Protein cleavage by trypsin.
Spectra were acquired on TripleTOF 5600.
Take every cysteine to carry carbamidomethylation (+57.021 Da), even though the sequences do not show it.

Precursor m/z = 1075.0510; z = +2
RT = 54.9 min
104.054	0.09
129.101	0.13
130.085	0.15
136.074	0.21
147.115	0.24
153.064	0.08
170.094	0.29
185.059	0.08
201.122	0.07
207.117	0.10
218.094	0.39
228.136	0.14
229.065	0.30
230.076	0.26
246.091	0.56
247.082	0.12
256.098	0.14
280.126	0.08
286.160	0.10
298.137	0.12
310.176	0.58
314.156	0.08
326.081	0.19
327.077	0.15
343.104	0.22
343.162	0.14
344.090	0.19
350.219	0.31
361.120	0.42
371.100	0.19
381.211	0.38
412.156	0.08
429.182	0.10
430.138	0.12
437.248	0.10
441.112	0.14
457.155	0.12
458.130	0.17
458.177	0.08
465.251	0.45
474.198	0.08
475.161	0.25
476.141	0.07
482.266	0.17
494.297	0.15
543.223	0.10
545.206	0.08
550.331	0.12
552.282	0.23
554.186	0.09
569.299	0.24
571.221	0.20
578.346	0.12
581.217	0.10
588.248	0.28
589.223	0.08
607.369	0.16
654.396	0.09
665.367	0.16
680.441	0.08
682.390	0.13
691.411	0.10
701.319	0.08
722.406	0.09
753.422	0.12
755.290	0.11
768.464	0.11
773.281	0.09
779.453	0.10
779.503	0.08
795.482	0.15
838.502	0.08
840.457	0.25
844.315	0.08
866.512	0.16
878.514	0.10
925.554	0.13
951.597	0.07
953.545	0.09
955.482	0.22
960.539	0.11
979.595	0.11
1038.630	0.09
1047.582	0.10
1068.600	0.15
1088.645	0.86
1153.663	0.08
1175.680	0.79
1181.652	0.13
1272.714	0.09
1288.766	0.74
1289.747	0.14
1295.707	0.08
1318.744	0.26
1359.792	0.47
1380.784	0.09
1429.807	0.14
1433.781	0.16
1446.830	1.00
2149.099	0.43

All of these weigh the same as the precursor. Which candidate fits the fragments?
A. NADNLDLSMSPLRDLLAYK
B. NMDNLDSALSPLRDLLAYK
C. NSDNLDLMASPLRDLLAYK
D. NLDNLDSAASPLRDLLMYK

Option B. Matched b and y ions: 9 for A, 16 for B, 9 for C and 4 for D.

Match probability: 0.99
Labelled peaks: [(104.054, "Imm-M"), (129.101, "y1-H2O"), (130.085, "y1-NH3"), (136.074, "Imm-Y"), (147.115, "y1"), (201.122, "int(LS)"), (218.094, "a2"), (228.136, "int(NL)"), (229.065, "b2-NH3"), (230.076, "int(DN)"), (246.091, "b2"), (310.176, "y2"), (343.104, "b3-H2O"), (343.162, "int(DNL)"), (344.090, "b3-NH3"), (361.120, "b3"), (381.211, "y3"), (457.155, "b4-H2O"), (458.130, "b4-NH3"), (474.198, "int(MDNL)"), (475.161, "b4"), (494.297, "y4"), (571.221, "b5-NH3"), (588.248, "b5"), (607.369, "y5"), (722.406, "y6"), (773.281, "b7-NH3"), (844.315, "b8-NH3"), (878.514, "y7"), (1088.645, "y9"), (1175.680, "y10"), (1288.766, "y11"), (1359.792, "y12"), (1429.807, "y13-NH3"), (1446.830, "y13"), (2149.099, "precursor")]